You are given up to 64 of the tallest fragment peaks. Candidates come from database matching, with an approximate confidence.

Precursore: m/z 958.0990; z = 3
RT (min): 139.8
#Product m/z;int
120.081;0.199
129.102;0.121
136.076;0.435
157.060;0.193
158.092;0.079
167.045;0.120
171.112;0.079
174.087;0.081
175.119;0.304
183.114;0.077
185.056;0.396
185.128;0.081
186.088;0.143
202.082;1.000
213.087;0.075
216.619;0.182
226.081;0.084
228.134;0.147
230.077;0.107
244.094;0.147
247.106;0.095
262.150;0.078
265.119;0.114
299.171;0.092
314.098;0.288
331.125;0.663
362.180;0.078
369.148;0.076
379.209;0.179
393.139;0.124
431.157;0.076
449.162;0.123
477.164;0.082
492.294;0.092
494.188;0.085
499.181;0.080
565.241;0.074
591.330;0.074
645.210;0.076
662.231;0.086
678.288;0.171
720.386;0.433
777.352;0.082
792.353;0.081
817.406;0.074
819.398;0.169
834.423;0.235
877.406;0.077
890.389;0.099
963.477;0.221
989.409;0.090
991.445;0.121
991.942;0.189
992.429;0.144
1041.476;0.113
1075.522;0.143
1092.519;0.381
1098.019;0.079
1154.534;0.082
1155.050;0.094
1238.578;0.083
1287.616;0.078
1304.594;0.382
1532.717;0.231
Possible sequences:
#1 SNEYANLVGGDRYEPDEENPMLGFR | 99%
Molecular formula: C123H182N34O44S
Theoretical neutral mass: 2871.2770 Da
Bonds covered: 14 of 24
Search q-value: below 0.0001
Organism: Proteus mirabilis
Stretches of unproven order: S1-N2, N6-L7, G9-E14, P15-D16, P20-M21, G23-F24
Annotation: 175.119 y1 +R | 379.209 y3 +GF | 492.294 y4 +L | 720.386 y6 +PM | 834.423 y7 +N | 963.477 y8 +E | 1092.519 y9 +E | 1304.594 y11 +PD | 991.445 y17 2+ | 1154.534 y20 2+ +NLV | 202.082 b2 +SN | 331.125 b3 +E | 494.188 b4 +Y | 792.353 b7 +ANL | 158.092 y1-NH3 | 362.180 y3-NH3 | 817.406 y7-NH3 | 185.056 b2-NH3 | 314.098 b3-NH3 | 477.164 b4-NH3 | 174.087 a2 | 171.112 int. LG | 186.088 int. AN | 213.087 int. PD | 226.081 int. NE-H2O | 228.134 int. NL | 230.077 int. GGD | 244.094 int. NE | 299.171 int. ANL | 120.081 F immonium | 136.076 Y immonium | 991.942 y17 2+ isotope

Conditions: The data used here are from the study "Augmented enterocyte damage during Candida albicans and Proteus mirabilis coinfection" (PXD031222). Species listed for the study: Candida albicans and Proteus mirabilis HI4320. Experimental condition: strain: HI4320; medium: KBM cell culture medium; treatment: none (unconditioned medium); time: 5 h. Proteins were proteolysed with trypsin. The peptides were measured on Q Exactive HF.